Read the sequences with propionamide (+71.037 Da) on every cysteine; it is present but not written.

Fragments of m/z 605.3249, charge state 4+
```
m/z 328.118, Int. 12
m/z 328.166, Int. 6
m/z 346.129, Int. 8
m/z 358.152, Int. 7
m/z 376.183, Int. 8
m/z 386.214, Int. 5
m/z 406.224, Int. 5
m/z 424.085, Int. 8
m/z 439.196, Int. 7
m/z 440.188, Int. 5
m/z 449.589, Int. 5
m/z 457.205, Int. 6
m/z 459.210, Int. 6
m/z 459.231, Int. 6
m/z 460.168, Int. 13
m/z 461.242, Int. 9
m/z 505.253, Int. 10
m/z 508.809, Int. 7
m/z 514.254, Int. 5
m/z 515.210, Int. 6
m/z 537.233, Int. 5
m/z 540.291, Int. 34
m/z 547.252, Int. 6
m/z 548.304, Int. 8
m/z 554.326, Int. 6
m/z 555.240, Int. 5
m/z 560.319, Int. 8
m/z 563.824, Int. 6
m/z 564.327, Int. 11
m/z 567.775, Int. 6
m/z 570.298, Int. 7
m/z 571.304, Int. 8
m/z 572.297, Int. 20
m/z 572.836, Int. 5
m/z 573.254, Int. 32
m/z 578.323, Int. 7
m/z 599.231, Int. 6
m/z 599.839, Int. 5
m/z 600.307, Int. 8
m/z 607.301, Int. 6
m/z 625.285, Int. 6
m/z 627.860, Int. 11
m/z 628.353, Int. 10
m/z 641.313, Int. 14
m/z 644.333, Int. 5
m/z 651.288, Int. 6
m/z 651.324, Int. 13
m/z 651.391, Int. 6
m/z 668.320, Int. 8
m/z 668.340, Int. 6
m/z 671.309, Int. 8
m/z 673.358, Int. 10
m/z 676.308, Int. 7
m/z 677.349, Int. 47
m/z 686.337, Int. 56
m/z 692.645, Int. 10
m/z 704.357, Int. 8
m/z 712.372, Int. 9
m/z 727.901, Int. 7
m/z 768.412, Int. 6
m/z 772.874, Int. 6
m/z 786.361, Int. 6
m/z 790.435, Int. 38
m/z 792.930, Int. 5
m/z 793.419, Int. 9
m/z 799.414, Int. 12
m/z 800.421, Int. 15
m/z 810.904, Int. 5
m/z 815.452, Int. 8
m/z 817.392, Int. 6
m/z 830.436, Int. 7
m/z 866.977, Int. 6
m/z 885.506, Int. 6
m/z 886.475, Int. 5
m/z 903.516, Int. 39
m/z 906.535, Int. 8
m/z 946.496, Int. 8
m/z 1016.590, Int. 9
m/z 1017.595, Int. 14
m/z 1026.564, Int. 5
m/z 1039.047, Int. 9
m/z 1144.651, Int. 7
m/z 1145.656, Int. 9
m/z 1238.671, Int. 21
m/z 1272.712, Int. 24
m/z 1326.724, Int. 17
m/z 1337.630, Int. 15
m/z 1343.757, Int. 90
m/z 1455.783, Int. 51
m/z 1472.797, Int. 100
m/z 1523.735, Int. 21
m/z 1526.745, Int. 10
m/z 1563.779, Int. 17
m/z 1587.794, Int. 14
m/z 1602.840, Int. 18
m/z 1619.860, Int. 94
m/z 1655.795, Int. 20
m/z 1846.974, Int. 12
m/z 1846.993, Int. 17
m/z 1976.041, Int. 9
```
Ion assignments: 1472.797 -> y12; 1619.860 -> y13; 1343.757 -> y11; 686.337 -> b6; 1455.783 -> y12-NH3; 677.349 -> y5; 903.516 -> y7; 790.435 -> y6; 540.291 -> y4; 1272.712 -> y10; 572.297 -> b5; 1602.840 -> y13-NH3; 1326.724 -> y11-NH3; 1846.993 -> y15; 460.168 -> int DTEN; 799.414 -> b7; 564.327 -> y9-NH3++; 628.353 -> y10-NH3++; 1145.656 -> y9 isotope; 1016.590 -> y8; 1039.047 -> y17++; 1976.041 -> y16; 461.242 -> int LFEA; 668.320 -> b6-H2O; 946.496 -> b8; 508.809 -> y8++; 727.901 -> y12-H2O++; 1144.651 -> y9; 578.323 -> y14+++; 457.205 -> int EAQQ; 459.210 -> int LDTE; 866.977 -> y14++; 572.836 -> y9++
Proposed peptides:
1. ILDTENLFEAQQLLLHHQQK [99%]
Modified residues: none | Mass error: +0.1 ppm | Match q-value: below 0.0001 | Protein's organism: Homo sapiens | Precursor neutral mass: 2417.270 Da | Order taken from the database: I1-D3, H17-K20

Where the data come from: The sample derives from Homo sapiens. Digestion of the proteins employed trypsin. Instrument used: timsTOF Pro.